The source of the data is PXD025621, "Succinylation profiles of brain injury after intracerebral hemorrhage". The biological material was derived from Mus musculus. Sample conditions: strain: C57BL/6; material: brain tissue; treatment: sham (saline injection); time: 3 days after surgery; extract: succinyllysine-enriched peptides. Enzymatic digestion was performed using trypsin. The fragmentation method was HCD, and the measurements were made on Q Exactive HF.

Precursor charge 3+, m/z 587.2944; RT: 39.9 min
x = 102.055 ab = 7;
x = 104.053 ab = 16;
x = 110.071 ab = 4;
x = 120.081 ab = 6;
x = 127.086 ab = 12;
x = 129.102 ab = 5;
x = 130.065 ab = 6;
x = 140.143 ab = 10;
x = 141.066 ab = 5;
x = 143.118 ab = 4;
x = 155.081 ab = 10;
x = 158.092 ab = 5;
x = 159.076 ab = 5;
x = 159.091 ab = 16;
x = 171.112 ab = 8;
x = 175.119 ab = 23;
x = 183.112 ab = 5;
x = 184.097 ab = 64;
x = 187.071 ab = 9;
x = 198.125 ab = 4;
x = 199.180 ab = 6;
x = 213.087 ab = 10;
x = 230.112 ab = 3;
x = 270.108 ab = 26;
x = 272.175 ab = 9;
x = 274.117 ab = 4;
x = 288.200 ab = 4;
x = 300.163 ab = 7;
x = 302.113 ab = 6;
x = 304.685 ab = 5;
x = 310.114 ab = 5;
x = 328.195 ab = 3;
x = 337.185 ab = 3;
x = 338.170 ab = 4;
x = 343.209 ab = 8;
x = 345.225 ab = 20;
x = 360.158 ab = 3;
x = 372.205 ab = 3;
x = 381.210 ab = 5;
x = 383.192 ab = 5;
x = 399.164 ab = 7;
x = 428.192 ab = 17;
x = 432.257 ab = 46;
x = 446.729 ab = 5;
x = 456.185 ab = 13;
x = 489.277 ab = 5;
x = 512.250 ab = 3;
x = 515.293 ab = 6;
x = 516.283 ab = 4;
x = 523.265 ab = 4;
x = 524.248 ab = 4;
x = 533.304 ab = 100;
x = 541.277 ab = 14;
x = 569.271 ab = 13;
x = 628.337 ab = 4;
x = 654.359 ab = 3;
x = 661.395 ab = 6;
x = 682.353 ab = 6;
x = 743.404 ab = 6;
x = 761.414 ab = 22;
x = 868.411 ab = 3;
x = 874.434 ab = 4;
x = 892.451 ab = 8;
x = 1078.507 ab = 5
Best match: GPDWILGEMK(+100.02)TSGLR [0.99]
PTMs: succinylation on K10; Chemical formula: C77H122N20O25S; Intensity explained: 72%; Backbone bonds with an ion: 12 of 14; From protein: NADH dehydrogenase [ubiquinone] flavoprotein 1, mitochondrial (Ndufv1, Q91YT0); Residues: 72-86; Organism: Mus musculus; Neutral mass: 1758.861 Da
What each peak is: 175.119 y1 | 288.200 y2 | 345.225 y3 | 432.257 y4 | 533.304 y5 | 761.414 y6 | 381.210 y6++ | 892.451 y7 | 446.729 y7++ | 1078.507 y9 | 155.081 b2 | 270.108 b3 | 456.185 b4 | 569.271 b5 | 682.353 b6 | 868.411 b8 | 158.092 y1-NH3 | 328.195 y3-NH3 | 515.293 y5-H2O | 516.283 y5-NH3 | 743.404 y6-H2O | 372.205 y6-H2O++ | 874.434 y7-H2O | 127.086 a2 | 428.192 a4 | 541.277 a5 | 654.359 a6 | 143.118 int LG-CO | 159.076 int GE-CO | 171.112 int LG | 187.071 int GE | 213.087 int PD | 274.117 int DW-CO | 302.113 int DW | 360.158 int MK(+100.02) | 399.164 int PDW | 512.250 int PDWI | 102.055 imm. E | 104.053 imm. M | 159.091 imm. W